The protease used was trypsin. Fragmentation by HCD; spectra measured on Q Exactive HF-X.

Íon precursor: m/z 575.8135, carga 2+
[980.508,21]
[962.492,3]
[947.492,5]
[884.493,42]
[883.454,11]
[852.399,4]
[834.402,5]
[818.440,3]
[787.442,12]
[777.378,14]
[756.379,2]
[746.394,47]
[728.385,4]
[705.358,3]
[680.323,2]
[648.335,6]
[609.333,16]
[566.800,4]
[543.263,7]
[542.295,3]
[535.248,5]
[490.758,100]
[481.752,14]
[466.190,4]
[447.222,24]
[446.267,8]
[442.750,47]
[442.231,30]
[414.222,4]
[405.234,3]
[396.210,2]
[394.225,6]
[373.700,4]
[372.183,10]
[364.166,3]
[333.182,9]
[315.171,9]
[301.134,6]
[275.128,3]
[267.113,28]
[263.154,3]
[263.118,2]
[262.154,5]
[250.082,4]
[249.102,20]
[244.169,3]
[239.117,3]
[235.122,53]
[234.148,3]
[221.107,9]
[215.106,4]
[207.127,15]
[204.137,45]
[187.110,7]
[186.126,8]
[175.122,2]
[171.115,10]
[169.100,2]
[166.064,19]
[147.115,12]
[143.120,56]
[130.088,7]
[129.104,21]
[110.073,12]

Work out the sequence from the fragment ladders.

The precursor's neutral mass is 1149.612 Da, given m/z 575.8135 and charge 2+.

In the y series, reading runs from the C-terminus and begins at water plus a proton (19.018):
y1 147.115: +128.097 = K
y2 204.137: +57.022 = G
y3 333.182: +129.045 = E
y4 446.267: +113.085 = L/I
y5 609.333: +163.066 = Y
y6 746.394: +137.061 = H
y7 883.454: +137.060 = H
y8 980.508: +97.054 = P
Spacing between the final y ion and MH+: 170.11 = possibly A + V, or G + L/I

b-ion series, N-terminus onward, starting at 1.007 (a proton):
b2 171.115: +170.108 = possibly A + V, or G + L/I
b4 405.234: +234.119 = possibly A + Y, or F + S, or H + P
b5 542.295: +137.061 = H
b6 705.358: +163.063 = Y
b7 818.440: +113.082 = L/I
b8 947.492: +129.052 = E
From: last b ion; to: whole peptide (MH+ - H2O); difference: 185.12 = possibly G + K

Putting the steps together: [170.108 Da]PHHYLEGK. This is not a full sequence. Any L could be I.

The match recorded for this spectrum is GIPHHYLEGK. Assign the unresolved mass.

170.108 = GI (calculated 170.106)
The whole peptide comes to 1149.593 Da, against 1149.612 measured.

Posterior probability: 99%
Marked peaks: [(110.07, "immonium H"), (129.10, "y1-H2O"), (130.09, "y1-NH3"), (143.12, "a2"), (147.12, "y1"), (171.12, "b2"), (186.13, "y2-H2O"), (187.11, "y2-NH3"), (204.14, "y2"), (207.13, "internal PH-CO"), (235.12, "internal PH"), (275.13, "internal HH"), (301.13, "internal HY"), (315.17, "y3-H2O"), (333.18, "y3"), (372.18, "internal PHH"), (373.70, "y6++"), (405.23, "b4"), (414.22, "internal HYL"), (442.23, "y7++"), (446.27, "y4"), (481.75, "y8-H2O++"), (490.76, "y8++"), (535.25, "internal PHHY"), (542.30, "b5"), (543.26, "internal HYLE"), (609.33, "y5"), (648.34, "internal PHHYL"), (705.36, "b6"), (728.39, "y6-H2O"), (746.39, "y6"), (777.38, "internal PHHYLE"), (818.44, "b7"), (883.45, "y7"), (947.49, "b8"), (962.49, "y8-H2O"), (980.51, "y8")]